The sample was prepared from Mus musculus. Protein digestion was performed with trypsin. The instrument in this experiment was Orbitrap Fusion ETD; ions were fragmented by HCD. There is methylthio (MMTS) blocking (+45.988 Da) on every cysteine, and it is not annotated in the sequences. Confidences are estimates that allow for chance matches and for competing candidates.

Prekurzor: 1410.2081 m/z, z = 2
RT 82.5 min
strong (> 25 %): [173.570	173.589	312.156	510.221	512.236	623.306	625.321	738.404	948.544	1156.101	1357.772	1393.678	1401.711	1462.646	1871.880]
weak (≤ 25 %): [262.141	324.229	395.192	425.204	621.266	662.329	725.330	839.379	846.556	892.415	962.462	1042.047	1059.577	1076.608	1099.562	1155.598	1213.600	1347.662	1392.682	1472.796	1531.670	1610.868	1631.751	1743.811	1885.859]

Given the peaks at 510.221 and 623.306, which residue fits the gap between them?
A gap of 113.085 fits leucine or isoleucine (L/I), residue mass 113.084.

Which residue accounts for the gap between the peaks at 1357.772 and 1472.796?
The gap equals 115.024 and corresponds to aspartate (D), which has a residue mass of 115.027.

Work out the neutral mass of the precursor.
2818.402 Da = 2 × (m/z − 1.00728).

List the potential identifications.
[Gln->pyro-Glu]-QSPVDIDTATAQHDPALQPLLISYDK (99%)

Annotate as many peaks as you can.
948.544 is y8; 512.236 is y4; 1357.772 is y12; 510.221 is b5; 623.306 is b6; 625.321 is y5; 1462.646 is b14; 312.156 is PVD internal; 1401.711 is p-NH3^2+; 1156.101 is y21^2+ M+1; 1871.880 is b18; 738.404 is y6; 892.415 is b9-H2O; 395.192 is b4; 839.379 is b8; 1059.577 is y9-NH3; 262.141 is y2; 425.204 is y3; 1472.796 is y13; 324.229 is PLL internal; 1076.608 is y9; 1743.811 is b17; 1155.598 is y21^2+

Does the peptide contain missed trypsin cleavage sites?
There are none.